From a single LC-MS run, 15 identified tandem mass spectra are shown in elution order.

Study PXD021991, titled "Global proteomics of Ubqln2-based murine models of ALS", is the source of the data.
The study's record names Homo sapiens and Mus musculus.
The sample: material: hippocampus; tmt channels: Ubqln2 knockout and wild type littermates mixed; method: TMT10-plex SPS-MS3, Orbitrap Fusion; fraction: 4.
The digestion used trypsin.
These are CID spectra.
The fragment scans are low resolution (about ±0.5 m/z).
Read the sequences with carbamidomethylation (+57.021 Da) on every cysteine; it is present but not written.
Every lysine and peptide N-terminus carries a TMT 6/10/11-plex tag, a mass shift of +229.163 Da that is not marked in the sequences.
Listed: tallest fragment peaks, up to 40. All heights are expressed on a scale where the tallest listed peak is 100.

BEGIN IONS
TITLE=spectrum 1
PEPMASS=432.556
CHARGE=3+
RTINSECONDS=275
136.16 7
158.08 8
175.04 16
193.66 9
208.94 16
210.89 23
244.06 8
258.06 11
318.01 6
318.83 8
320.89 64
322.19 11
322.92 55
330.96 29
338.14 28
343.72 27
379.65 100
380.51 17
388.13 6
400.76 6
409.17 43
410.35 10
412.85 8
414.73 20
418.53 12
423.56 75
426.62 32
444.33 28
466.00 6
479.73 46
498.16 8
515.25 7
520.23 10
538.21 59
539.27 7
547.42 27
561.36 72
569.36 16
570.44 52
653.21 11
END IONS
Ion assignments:
Imm-Y 136.16
y1-NH3 158.08
y1 175.04
b1^2+ 193.66
b2^2+ 258.06
y5-H2O^2+ 318.01
b3^2+ 322.19
y2 338.14
b4^2+ 379.65
y3 409.17
y3 iso1 410.35
parent-H2O^3+ 426.62
b5^2+ 444.33
b6^2+ 479.73
b2-NH3 498.16
b2 515.25
y4-H2O 520.23
y4 538.21
y4 iso1 539.27
b7^2+ 561.36
y5 653.21
Peptide: REQDEAYR
Chance of being right: 99%
Formula: C51[13C]4H87N16[15N]O19; Residues whose order the peaks leave open: none

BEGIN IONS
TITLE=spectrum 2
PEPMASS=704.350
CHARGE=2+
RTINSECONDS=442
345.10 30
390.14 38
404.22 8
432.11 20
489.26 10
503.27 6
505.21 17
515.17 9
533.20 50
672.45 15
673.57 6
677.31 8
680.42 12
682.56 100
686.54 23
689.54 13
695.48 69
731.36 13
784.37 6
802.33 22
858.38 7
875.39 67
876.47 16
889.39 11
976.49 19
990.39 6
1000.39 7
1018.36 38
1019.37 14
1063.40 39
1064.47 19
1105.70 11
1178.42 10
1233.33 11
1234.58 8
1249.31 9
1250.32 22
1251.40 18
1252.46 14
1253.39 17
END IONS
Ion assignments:
b1 345.10
y3 390.14
a2 404.22
b2 432.11
a3 505.21
b3-H2O 515.17
b3 533.20
y6 677.31
parent-H2O^2+ 695.48
b5 731.36
b6-H2O 784.37
b6 802.33
y8-NH3 858.38
y8 875.39
y8 iso1 876.47
b7 889.39
y9 976.49
a8 990.39
b8-H2O 1000.39
b8 1018.36
b8 iso1 1019.37
y10 1063.40
y10 iso1 1064.47
Peptide: DSTPTASESQR
Chance of being right: 99%
Formula: C53[13C]4H95N16[15N]O24; Source protein: Protein bassoon (Bsn, O88737); Residues whose order the peaks leave open: P4-T5, S9-R11

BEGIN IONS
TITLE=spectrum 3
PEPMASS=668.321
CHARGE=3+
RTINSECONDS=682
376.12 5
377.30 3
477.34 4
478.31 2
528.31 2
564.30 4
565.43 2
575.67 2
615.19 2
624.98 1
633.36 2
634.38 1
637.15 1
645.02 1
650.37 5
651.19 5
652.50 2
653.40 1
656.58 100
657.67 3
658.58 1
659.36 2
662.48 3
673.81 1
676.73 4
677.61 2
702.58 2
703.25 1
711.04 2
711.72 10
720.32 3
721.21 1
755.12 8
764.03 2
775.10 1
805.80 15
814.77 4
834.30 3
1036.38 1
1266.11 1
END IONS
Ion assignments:
y1 376.12
y2 477.34
y3 564.30
y3 iso1 565.43
parent-H2O^3+ 662.48
b12^2+ 676.73
b13-H2O^2+ or b13-NH3^2+ 711.72
b14-H2O^2+ 755.12
b15-H2O^2+ or b15-NH3^2+ 805.80
b6 834.30
b8 1036.38
Peptide: ETTGSESDGGDSSSTK
Chance of being right: 90%
Formula: C73[13C]8H133N19[15N]2O37; Residues whose order the peaks leave open: E1-E6, S7-D8, G9-S12

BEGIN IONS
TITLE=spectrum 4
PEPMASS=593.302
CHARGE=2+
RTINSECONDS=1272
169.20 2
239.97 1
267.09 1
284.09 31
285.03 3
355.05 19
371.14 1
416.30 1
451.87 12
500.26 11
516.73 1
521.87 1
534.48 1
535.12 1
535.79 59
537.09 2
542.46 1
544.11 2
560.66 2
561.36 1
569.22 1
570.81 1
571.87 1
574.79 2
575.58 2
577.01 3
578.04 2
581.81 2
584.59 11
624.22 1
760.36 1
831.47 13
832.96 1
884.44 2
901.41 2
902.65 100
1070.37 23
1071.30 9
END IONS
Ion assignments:
y3 284.09
y4 355.05
b7 831.47
b8 902.65
b10 1070.37
b10 iso1 1071.30
Peptide: SAEEGGAAPAP
Chance of being right: 90%
Formula: C47[13C]4H81N12[15N]O19; Residues whose order the peaks leave open: S1-A7, P9-A10

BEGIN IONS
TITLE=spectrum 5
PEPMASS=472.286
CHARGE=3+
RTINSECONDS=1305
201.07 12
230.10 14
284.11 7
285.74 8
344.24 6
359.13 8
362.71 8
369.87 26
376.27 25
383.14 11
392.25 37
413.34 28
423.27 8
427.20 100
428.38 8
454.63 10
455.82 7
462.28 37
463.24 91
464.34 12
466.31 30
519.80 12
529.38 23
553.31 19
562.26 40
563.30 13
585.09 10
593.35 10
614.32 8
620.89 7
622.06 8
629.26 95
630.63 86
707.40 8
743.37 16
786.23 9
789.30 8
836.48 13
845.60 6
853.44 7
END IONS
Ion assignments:
b3^2+ 285.74
y1-NH3 359.13
b5^2+ 362.71
y1 376.27
y6^2+ 423.27
b6^2+ 427.20
y2 463.24
y2 iso1 464.34
b3-NH3 553.31
y3 562.26
y3 iso1 563.30
y6 845.60
b6 853.44
Peptide: RPSPGEVSK
Chance of being right: 99%
Formula: C56[13C]8H109N15[15N]2O18; Source protein: Neurabin-1 (Ppp1r9a, H3BJD6); Residues whose order the peaks leave open: R1-S3, P4-G5

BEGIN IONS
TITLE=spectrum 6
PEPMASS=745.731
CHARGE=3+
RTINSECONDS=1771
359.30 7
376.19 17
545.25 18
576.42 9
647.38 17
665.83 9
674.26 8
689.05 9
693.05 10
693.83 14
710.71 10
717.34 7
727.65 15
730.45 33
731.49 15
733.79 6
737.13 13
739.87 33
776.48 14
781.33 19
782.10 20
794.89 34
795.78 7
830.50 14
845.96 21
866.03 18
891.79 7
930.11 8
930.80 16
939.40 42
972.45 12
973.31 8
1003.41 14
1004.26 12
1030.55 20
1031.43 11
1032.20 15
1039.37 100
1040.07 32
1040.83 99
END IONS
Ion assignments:
y1 376.19
b3 545.25
y3 576.42
y4 647.38
b9^2+ 665.83
b4 674.26
y8^2+ 689.05
y9^2+ 717.34
b10^2+ 730.45
parent-H2O^3+ 739.87
y5 776.48
y11^2+ 781.33
b11^2+ 794.89
b12^2+ 830.50
y12^2+ 845.96
b13^2+ 866.03
b14^2+ or y14-NH3^2+ 930.80
y14^2+ 939.40
Peptide: EGEEGAGNKEEAAEK
Chance of being right: 99%
Formula: C85[13C]12H158N21[15N]3O35; Source protein: Protein PBDC1 (Pbdc1, Q9D0B6); Residues whose order the peaks leave open: G2-E3, G5-A6, N8-K9

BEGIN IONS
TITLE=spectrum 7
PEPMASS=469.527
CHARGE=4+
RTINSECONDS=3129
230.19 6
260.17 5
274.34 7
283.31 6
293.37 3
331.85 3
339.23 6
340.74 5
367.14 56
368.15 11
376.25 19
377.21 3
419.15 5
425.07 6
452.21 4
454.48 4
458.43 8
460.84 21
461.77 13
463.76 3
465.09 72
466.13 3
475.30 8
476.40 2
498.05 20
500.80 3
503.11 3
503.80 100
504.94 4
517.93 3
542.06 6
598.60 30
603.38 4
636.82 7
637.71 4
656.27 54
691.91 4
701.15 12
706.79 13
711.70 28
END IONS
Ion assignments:
a1 339.23
b1 367.14
b1 iso1 368.15
y1 376.25
y1 iso1 377.21
y6^2+ 463.76
parent-H2O^4+ 465.09
y2 or b6^2+ 475.30
y11^3+ 503.80
y8^2+ 598.60
y3 603.38
b9^2+ 636.82
y9^2+ 656.27
b10^2+ 701.15
y10^2+ 706.79
Peptide: HPTDIRPPEQVK
Chance of being right: 99%
Formula: C78[13C]8H141N21[15N]2O23; Source protein: Neurofilament heavy polypeptide (Nefh, P19246); Residues whose order the peaks leave open: I5-R6, P7-E9

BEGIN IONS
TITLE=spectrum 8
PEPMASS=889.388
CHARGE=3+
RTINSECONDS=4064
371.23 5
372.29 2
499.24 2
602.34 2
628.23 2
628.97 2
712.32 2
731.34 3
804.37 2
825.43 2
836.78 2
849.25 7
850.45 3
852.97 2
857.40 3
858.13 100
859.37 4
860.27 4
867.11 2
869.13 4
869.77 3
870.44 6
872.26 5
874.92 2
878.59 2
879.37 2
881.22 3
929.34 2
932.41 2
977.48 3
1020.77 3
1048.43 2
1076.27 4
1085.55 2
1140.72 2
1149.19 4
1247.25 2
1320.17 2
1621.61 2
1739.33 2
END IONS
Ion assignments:
y3 371.23
y3 iso1 372.29
y4 499.24
b6 849.25
y7 929.34
b7 977.48
Peptide: SADCSVQTDDEDNADWEQPVR
Chance of being right: 90%
Formula: C105[13C]4H165N30[15N]O45S; Source protein: Protein bassoon (Bsn, O88737); Residues whose order the peaks leave open: S1-V6, T8-A14, D15-E17, P19-R21

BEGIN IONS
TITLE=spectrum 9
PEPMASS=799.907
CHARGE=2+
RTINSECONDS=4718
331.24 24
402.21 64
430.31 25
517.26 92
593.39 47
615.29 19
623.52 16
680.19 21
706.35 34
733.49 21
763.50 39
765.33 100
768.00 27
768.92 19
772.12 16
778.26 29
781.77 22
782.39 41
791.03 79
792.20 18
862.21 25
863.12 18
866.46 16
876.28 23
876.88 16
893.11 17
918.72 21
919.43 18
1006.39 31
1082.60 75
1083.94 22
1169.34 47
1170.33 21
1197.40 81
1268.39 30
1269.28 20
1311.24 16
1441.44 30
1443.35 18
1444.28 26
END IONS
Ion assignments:
b1 331.24
y3 or a2 402.21
b2 430.31
y4 517.26
b3 593.39
y5-NH3 615.29
b4 706.35
y6 733.49
parent-H2O^2+ 791.03
b5 866.46
y7-NH3 876.28
y7 893.11
y8 1006.39
b7 1082.60
y9 1169.34
y9 iso1 1170.33
b8 1197.40
y10 1268.39
y10 iso1 1269.28
Peptide: TVYLCTDDNLR
Chance of being right: 99%
Formula: C65[13C]4H112N17[15N]O23S; Residues whose order the peaks leave open: T6-D7, N9-R11

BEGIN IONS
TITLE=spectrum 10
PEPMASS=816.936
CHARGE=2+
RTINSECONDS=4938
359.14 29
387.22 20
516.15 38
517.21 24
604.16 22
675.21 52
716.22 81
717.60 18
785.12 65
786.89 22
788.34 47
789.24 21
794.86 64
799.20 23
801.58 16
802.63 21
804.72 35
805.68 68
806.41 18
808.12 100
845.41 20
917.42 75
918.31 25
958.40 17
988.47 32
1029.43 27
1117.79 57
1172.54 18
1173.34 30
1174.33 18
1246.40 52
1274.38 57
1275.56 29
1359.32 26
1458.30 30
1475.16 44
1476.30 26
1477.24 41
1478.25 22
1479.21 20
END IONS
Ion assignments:
b1 359.14
y3 387.22
y4 516.15
b4 604.16
b5 675.21
y6 716.22
b6 788.34
b6 iso1 789.24
parent-H2O^2+ 808.12
y7 845.41
b7 917.42
b7 iso1 918.31
y8 958.40
b8 988.47
y9 1029.43
y11 1173.34
y11 iso1 1174.33
b10 1246.40
y12 1274.38
y12 iso1 1275.56
b11 1359.32
Peptide: ETGSAIEAEELVR
Chance of being right: 99%
Formula: C66[13C]4H118N17[15N]O26; Source protein: Chondroitin sulfate proteoglycan 5 (Cspg5, Q71M36); Residues whose order the peaks leave open: G3-S4, V12-R13

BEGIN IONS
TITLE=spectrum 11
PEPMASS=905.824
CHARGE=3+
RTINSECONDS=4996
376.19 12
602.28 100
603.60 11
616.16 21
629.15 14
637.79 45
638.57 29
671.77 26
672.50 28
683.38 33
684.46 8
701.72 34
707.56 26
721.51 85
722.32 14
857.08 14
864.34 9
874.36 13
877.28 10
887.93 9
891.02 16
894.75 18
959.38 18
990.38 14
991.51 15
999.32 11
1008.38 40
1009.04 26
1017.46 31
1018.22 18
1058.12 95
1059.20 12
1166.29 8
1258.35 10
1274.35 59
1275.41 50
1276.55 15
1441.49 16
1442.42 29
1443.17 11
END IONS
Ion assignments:
y1 376.19
y12^2+ 637.79
b11^2+ 671.77
b4 683.38
b4 iso1 684.46
b12^2+ 721.51
b6 877.28
y19-H2O^2+ 959.38
b7 990.38
y20^2+ 1017.46
y12 1274.35
y12 iso1 1275.41
b12 1441.49
Peptide: RPAEPPLPSPAVPGGGSGSNNGNK
Chance of being right: 90%
Formula: C111[13C]8H193N33[15N]2O37; Residues whose order the peaks leave open: R1-E4, P8-A11, P13-N23

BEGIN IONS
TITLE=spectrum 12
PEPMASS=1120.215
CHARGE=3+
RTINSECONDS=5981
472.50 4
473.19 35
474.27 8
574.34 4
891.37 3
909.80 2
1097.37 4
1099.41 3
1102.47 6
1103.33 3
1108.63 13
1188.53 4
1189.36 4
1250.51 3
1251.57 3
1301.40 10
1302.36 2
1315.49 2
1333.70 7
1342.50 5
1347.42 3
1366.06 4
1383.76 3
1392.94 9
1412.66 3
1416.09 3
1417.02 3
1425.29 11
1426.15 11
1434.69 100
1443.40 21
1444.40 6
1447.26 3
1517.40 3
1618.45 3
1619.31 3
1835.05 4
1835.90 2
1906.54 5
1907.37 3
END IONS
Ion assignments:
y2 473.19
y2 iso1 474.27
y3 574.34
y6 891.37
b9 1188.53
b9 iso1 1189.36
y10-NH3 1250.51
b10 1301.40
b10 iso1 1302.36
b24-H2O^2+ 1333.70
b24^2+ 1342.50
b25^2+ 1392.94
b26-H2O^2+ 1434.69
b26^2+ 1443.40
Peptide: TDLTQGDEVIDTTSEAGETSSTSETTPK
Chance of being right: 90%
Formula: C132[13C]8H230N32[15N]2O60; Source protein: E3 SUMO-protein ligase RanBP2 (Ranbp2, Q9ERU9); Residues whose order the peaks leave open: T1-V9, D11-T22, S23-E24, P27-K28

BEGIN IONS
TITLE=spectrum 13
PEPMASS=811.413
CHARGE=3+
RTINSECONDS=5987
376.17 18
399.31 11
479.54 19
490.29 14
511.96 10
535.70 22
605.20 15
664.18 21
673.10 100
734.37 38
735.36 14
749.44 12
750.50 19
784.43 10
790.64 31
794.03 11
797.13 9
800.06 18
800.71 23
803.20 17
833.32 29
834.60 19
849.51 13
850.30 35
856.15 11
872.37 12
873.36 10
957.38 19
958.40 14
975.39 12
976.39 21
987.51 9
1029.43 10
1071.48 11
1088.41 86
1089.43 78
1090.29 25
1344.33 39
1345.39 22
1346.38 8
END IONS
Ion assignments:
y1 376.17
y2 490.29
y3 605.20
y10^2+ 673.10
y4 734.37
y4 iso1 735.36
b13^2+ 800.71
y5 833.32
b14^2+ 850.30
b7-H2O 957.38
b7-H2O iso1 958.40
b7 975.39
b8-NH3 1071.48
b8 1088.41
Peptide: QNSEEASLPGEDIVEDNK
Chance of being right: 90%
Formula: C96[13C]8H168N24[15N]2O40; Source protein: Potassium voltage-gated channel subfamily KQT member 2 (Kcnq2, Q9Z351); Residues whose order the peaks leave open: Q1-S7, P9-I13

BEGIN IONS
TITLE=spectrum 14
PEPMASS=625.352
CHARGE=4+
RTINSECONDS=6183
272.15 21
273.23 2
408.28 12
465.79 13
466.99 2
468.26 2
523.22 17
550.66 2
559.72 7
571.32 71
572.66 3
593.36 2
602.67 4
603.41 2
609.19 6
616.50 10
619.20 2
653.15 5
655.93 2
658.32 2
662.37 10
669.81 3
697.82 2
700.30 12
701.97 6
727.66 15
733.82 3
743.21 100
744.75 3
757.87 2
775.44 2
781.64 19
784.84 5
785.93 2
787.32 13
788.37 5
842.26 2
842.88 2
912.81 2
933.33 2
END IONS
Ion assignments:
y2 272.15
b3^2+ 408.28
b4^2+ 465.79
b5^2+ 523.22
b9^3+ 571.32
b11^3+ 662.37
b2 or b12^3+ 700.30
b6^2+ 701.97
y10^2+ 727.66
b13^3+ 743.21
y11^2+ 784.84
y6 787.32
y6 iso1 788.37
y12^2+ 842.26
Peptide: KLDDDKPPDICLEPR
Chance of being right: 99%
Formula: C101[13C]12H187N24[15N]3O33S; Source protein: PHD finger protein 24 (Phf24, Q80TL4); Residues whose order the peaks leave open: K1-D3, P7-D9, I10-C11, L12-E13, P14-R15

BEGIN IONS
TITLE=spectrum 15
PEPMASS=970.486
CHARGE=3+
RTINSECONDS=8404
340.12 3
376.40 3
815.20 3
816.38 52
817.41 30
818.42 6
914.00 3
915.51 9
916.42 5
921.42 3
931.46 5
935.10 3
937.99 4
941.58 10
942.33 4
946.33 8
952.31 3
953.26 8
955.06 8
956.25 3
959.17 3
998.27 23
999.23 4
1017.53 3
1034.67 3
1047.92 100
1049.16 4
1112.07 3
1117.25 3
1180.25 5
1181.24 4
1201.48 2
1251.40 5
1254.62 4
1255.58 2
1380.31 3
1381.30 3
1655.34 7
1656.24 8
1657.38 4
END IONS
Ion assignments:
y5 816.38
y5 iso1 817.41
y6 915.51
y6 iso1 916.42
y14-H2O^2+ 937.99
b14^2+ 941.58
b15^2+ 998.27
b7 1017.53
b16^2+ 1047.92
b8 1180.25
b8 iso1 1181.24
b9 1251.40
y9 1254.62
y9 iso1 1255.58
b10 1380.31
b10 iso1 1381.30
Peptide: TVEAEEEYAEDCPELVPIETK
Chance of being right: 90%
Formula: C121[13C]8H203N25[15N]2O46S; Source protein: Zinc-regulated GTPase metalloprotein activator 1 (Zng1, Q8VEH6); Residues whose order the peaks leave open: T1-E7, D11-C12, P13-E14, P17-K21